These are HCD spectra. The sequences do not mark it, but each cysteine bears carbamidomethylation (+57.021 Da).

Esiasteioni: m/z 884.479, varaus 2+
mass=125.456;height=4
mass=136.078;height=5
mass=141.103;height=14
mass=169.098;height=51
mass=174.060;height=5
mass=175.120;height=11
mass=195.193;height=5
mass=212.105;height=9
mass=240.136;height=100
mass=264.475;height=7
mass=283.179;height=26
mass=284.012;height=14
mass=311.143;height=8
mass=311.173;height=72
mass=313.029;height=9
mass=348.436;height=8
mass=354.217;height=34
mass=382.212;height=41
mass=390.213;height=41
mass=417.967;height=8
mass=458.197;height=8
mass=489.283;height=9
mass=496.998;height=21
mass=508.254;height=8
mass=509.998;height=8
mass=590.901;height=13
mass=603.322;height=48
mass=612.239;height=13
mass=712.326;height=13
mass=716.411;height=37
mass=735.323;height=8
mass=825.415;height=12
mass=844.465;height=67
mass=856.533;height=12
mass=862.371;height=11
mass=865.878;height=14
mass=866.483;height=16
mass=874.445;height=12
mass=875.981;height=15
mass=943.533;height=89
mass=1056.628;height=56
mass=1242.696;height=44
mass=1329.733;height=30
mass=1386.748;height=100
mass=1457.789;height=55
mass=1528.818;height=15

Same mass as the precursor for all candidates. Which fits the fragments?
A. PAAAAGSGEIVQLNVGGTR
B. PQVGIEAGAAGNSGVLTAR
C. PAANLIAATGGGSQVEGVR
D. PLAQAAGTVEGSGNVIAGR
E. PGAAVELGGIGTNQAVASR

A (PAAAAGSGEIVQLNVGGTR). b and y ions matched: 19 for A, 3 for B, 4 for C, 1 for D and 1 for E.

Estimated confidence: very strong, 99%
Marked peaks: y1+ = 175.120, y4+ = 390.213, y5+ = 489.283, y6+ = 603.322, y7+ = 716.411, y8+ = 844.465, y9+ = 943.533, y10+ = 1056.628, y12+ = 1242.696, y13+ = 1329.733, y14+ = 1386.748, y15+ = 1457.789, y16+ = 1528.818, b2+ = 169.098, b3+ = 240.136, b4+ = 311.173, b5+ = 382.212, b9+ = 712.326, b10+ = 825.415, b7-H2O+ = 508.254, a2+ = 141.103, a4+ = 283.179, a5+ = 354.217, p-NH3++ = 875.981